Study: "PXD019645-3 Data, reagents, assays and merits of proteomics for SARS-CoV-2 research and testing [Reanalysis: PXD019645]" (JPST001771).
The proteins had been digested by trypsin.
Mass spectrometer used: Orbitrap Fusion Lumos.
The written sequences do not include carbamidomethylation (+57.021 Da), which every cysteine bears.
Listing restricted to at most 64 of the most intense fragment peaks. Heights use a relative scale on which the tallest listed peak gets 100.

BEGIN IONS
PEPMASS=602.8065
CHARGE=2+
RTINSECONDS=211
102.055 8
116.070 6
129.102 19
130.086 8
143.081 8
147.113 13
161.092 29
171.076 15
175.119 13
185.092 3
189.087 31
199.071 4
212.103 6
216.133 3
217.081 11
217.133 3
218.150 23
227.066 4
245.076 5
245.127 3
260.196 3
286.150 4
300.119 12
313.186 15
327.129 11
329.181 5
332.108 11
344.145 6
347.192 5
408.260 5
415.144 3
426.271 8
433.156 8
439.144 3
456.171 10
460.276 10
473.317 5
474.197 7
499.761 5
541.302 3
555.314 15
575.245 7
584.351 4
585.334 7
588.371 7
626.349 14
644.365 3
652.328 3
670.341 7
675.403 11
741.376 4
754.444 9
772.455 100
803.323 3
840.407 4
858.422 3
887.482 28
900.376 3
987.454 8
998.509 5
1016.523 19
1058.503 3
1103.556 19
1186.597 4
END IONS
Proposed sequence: TSEDPSKLEAK - high
Modified residues: none; Molecular formula: C50H85N13O21; Matched intensity: 78%; Bonds covered: 10 of 10; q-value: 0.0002; Precursor neutral mass: 1203.598 Da; Stretches of unproven order: none
Peaks accounted for:
immonium E: 102.055
y1-H2O+: 129.102
y1-NH3+: 130.086
y1+: 147.113
a2+: 161.092
b2-H2O+: 171.076
int PS: 185.092
b2+: 189.087
int SE-H2O: 199.071
int SK: 216.133
int SE: 217.081
y2+: 218.150
int ED-H2O: 227.066
int ED: 245.076
b3-H2O+: 300.119
int PSK: 313.186
y3-H2O+: 329.181
int SED: 332.108
y3+: 347.192
b4-H2O+: 415.144
int PSKL: 426.271
b4+: 433.156
y4+: 460.276
y9-H2O++: 499.761
int PSKLE: 555.314
y5+: 588.371
int PSKLEA: 626.349
y6+: 675.403
y7-H2O+: 754.444
y7+: 772.455
b8-H2O+: 840.407
b8+: 858.422
y8+: 887.482
b9+: 987.454
y9-H2O+: 998.509
y9+: 1016.523
b10+: 1058.503
y10+: 1103.556